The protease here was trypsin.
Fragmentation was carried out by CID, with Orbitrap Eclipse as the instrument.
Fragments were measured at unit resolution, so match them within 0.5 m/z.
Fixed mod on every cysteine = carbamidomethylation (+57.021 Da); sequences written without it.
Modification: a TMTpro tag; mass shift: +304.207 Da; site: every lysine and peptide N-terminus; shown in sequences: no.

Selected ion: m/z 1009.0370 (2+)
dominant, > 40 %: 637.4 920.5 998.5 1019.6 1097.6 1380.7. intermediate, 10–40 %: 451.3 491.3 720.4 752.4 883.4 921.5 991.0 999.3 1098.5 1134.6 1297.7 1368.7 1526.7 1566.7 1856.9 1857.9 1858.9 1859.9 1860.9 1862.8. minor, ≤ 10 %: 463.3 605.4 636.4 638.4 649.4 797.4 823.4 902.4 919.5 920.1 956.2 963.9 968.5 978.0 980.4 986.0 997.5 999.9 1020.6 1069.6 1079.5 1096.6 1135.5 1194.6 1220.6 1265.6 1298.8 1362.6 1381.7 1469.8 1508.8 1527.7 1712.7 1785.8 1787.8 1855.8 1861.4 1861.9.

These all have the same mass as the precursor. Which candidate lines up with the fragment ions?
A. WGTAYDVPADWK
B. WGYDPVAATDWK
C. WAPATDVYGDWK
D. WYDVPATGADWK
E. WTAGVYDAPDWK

Candidate A, WGTAYDVPADWK. b and y ions with a match: 21 for A, 9 for B, 8 for C, 10 for D and 13 for E.

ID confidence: almost certain
Peak annotations:
y1 451.3
y2 637.4
y3 752.4
y4 823.4
y5 920.5
y6 1019.6
y7 1134.6
y8 1297.7
y9 1368.7
y10 1469.8
y11 1526.7
b1 491.3
b3 649.4
b4 720.4
b5 883.4
b6 998.5
b7 1097.6
b8 1194.6
b9 1265.6
b10 1380.7
b11 1566.7
y5-H2O 902.4
y11-H2O 1508.8
b6-H2O 980.4
b7-H2O 1079.5
b10-H2O 1362.6
a1 463.3
a7 1069.6
parent-H2O²⁺ 999.9
y2 13C 638.4
y5 13C 921.5
b6 13C 999.3
y6 13C 1020.6
b7 13C 1098.5
y7 13C 1135.5
y8 13C 1298.8
b10 13C 1381.7
y11 13C 1527.7